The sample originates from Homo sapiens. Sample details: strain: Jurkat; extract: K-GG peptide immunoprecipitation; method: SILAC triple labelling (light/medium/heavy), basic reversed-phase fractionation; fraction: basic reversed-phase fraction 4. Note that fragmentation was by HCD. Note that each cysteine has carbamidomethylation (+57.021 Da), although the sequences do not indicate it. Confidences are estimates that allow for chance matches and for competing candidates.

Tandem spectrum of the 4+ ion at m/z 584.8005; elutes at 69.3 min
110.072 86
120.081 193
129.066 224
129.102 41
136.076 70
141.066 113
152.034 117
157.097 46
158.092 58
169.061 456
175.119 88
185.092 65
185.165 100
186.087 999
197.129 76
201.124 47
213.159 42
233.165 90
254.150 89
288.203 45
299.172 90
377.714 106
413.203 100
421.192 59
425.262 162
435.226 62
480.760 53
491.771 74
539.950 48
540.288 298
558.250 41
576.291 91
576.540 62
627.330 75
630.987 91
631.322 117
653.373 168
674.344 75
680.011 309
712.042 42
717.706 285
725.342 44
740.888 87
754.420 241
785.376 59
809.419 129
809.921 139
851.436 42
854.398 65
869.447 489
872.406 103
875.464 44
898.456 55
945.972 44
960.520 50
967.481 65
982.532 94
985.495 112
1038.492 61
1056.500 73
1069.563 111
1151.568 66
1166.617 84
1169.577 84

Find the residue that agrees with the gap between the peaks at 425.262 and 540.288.
The step is 115.026; aspartate (D) has residue mass 115.027 and matches it.

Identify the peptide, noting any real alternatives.
* GQIFCLHGGLSPSIDTLDHIR | very strong

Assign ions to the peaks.
mz,ion
175.12,y1
288.20,y2
425.26,y3
540.29,y4
653.37,y5
754.42,y6
377.71,y6 2+
869.45,y7
435.23,y7 2+
982.53,y8
491.77,y8 2+
1069.56,y9
1166.62,y10
627.33,y11 2+
740.89,y14 2+
809.42,y15 2+
539.95,y15 3+
945.97,y17 2+
630.99,y17 3+
680.01,y18 3+
717.71,y19 3+
186.09,b2
299.17,b3
851.44,y7-H2O
169.06,b2-NH3
158.09,a2
157.10,SP-CO internal
185.09,SP internal
201.12,LS internal
413.20,PSID internal
421.19,IFC internal
558.25,FCLH internal
110.07,imm(H)
120.08,imm(F)
631.32,y17 3+ M+1
809.92,y15 2+ M+1

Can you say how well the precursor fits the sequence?
The m/z calculates to 584.8009, so the error is -0.6 ppm.

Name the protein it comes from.
Serine/threonine-protein phosphatase 2A catalytic subunit alpha isoform (PPP2CA, P67775), residues 161 to 181; number of other genes with the same peptide: 1.

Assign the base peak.
m/z 186.087 is labelled b2, which refers to the first 2 residues (GQ), charge 1+.

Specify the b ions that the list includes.
b2 and b3.